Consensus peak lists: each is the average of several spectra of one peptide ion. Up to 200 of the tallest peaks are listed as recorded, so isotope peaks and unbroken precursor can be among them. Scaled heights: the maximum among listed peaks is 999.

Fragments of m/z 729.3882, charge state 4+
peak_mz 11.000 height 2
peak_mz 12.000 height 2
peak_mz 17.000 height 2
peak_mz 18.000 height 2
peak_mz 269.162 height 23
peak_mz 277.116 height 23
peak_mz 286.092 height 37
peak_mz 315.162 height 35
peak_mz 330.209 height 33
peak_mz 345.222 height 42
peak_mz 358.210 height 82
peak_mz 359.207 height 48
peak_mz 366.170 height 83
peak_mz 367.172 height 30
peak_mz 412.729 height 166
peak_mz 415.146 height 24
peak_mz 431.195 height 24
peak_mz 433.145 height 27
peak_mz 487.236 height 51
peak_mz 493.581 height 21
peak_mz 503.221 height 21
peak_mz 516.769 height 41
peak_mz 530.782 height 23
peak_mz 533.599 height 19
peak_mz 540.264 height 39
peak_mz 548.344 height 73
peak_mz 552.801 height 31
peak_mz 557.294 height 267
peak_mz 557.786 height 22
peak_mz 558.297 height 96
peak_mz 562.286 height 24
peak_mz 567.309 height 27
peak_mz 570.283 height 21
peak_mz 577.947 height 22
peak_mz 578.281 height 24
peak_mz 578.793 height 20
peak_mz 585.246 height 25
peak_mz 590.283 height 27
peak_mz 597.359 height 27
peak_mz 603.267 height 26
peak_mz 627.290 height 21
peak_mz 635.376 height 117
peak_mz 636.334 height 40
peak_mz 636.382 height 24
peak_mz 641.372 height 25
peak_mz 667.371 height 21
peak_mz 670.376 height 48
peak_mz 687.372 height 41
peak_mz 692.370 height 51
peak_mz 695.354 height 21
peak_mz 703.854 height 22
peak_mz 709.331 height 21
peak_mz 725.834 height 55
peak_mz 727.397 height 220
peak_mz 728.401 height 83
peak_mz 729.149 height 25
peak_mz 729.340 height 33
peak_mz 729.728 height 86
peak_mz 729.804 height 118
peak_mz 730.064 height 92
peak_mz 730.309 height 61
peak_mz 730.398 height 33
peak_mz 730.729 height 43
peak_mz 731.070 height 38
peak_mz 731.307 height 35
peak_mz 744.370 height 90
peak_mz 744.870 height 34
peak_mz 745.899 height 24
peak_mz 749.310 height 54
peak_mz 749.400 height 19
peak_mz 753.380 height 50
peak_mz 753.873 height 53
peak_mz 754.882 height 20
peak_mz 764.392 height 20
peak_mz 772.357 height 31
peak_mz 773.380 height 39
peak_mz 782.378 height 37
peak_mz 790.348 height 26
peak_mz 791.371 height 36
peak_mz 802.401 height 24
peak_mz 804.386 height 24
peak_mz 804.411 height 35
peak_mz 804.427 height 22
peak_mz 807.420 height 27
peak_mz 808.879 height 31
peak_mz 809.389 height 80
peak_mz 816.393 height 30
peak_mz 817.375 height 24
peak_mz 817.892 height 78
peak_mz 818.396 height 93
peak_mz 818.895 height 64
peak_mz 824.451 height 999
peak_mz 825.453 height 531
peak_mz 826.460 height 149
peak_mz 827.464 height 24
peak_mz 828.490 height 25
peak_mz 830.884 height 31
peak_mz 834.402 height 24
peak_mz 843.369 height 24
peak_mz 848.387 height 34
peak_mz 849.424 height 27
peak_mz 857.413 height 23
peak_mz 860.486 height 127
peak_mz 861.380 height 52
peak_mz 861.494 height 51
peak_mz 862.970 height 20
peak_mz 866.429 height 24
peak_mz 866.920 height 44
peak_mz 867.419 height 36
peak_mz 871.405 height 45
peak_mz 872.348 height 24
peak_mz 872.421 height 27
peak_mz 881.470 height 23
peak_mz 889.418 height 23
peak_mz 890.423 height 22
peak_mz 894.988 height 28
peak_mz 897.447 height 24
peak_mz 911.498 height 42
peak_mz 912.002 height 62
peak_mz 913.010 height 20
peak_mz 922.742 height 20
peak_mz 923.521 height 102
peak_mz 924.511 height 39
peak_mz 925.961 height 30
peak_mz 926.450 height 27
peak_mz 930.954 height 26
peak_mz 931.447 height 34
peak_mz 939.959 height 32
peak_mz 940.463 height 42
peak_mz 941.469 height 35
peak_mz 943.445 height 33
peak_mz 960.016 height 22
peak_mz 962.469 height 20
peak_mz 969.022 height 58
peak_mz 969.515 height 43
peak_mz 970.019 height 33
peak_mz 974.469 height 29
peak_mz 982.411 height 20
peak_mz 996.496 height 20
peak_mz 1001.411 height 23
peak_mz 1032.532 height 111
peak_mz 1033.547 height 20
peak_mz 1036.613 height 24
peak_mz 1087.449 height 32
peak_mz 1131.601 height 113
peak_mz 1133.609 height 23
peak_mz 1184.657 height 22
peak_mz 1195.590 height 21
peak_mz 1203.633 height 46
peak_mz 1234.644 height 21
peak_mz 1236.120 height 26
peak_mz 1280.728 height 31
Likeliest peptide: ALLLHSPQN(+0.98)GVASDTEPFLVPGLPDAVR (prob. 98%)
Modifications: deamidation on N9 | Theoretical neutral mass: 2913.5236 Da | Share of listed intensity explained: 59% | Order taken from the database: A1-H5, P7-Q8, N9-G10, A12-T15, P24-D25, A26-R28
Assigned peaks:
315.162: int GVAS
345.222: y3
358.210: int PFL
412.729: y8^2
433.145: int SDTE
516.769: b10^2
540.264: y5-NH3
548.344: b5
557.294: y5
557.786: b11-NH3^2
558.297: y5 13C
635.376: b6
636.334: b13-H2O^2
636.382: b6 13C
670.376: y6
727.397: y7
728.401: y7 13C
744.370: b15-H2O^2
744.870: b15-H2O^2 13C
753.380: b15^2
753.873: b15^2 13C
804.411: y15-H2O^2
807.420: y8-NH3
808.879: b16-H2O^2
809.389: b16-NH3^2
817.892: b16^2
818.396: b16^2 13C
818.895: b16^2 13C2
824.451: y8
825.453: y8 13C
826.460: y8 13C2
827.464: y8 13C3
857.413: b17-H2O^2
860.486: b8
861.494: b8 13C
866.429: b17^2
866.920: b17^2 13C
867.419: b17^2 13C2
923.521: y9
924.511: y9 13C
930.954: b18-H2O^2
931.447: b18-NH3^2
939.959: b18^2
940.463: b18^2 13C
996.496: b19^2
1032.532: b10
1033.547: b10 13C
1036.613: y10
1131.601: b11
1280.728: y12

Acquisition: The specimen is from Zea mays. For these spectra the fragmentation method was CID.